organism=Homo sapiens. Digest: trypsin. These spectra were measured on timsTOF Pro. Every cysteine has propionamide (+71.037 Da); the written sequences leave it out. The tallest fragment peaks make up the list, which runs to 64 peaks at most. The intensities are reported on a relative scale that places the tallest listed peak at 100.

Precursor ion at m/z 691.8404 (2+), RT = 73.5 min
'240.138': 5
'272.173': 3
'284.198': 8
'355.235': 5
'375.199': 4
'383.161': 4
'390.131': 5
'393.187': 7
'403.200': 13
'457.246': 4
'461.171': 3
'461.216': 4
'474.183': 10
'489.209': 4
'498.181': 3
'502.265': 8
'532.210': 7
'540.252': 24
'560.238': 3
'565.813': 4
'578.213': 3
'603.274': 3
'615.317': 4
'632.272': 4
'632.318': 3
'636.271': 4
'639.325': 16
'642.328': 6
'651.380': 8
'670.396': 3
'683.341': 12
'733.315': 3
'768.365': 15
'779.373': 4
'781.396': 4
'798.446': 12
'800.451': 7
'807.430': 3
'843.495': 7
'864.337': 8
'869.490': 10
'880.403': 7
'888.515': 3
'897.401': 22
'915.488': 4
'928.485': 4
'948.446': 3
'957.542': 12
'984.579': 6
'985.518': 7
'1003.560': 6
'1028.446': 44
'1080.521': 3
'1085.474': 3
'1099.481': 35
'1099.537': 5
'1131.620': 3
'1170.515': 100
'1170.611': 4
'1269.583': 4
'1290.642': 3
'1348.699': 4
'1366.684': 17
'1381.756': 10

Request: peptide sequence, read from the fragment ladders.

The precursor's neutral mass is 1381.666 Da, given m/z 691.8404 and charge 2+.

The y series is read from the C-terminus and starts from water plus a proton (19.018):
y(n) 393.187: +374.169 = unidentified residues
y(n) 540.252: +147.065 = F
y(n) 639.325: +99.073 = V
y(n) 768.365: +129.040 = E
y(n) 897.401: +129.036 = E
y(n) 1028.446: +131.045 = M
y(n) 1099.481: +71.035 = A
y(n) 1170.515: +71.034 = A
y(n) 1269.583: +99.068 = V
Final y -> MH+: 113.09 = L/I

b ladder, read from the N-terminal end, beginning with a proton (1.007):
b(n) 284.198: +283.191 = unidentified residues
b(n) 355.235: +71.037 = A
b(n) 615.317: +260.082 = a gap, perhaps E + M

What the steps support is LVAAMEEVF<gap 374.169>; they leave the rest open. Any L could be I.

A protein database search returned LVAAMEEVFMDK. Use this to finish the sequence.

374.169 = MDK (calculated 374.162)
The peptide's calculated mass is 1381.662 Da.

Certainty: 0.99
Fragment annotation: 393.19 y3 | 540.25 y4 | 639.33 y5 | 768.37 y6 | 897.40 y7 | 1028.45 y8 | 1099.48 y9 | 1170.52 y10 | 1269.58 y11 | 284.20 b3 | 355.24 b4 | 615.32 b6 | 390.13 internal MEE | 461.17 internal AMEE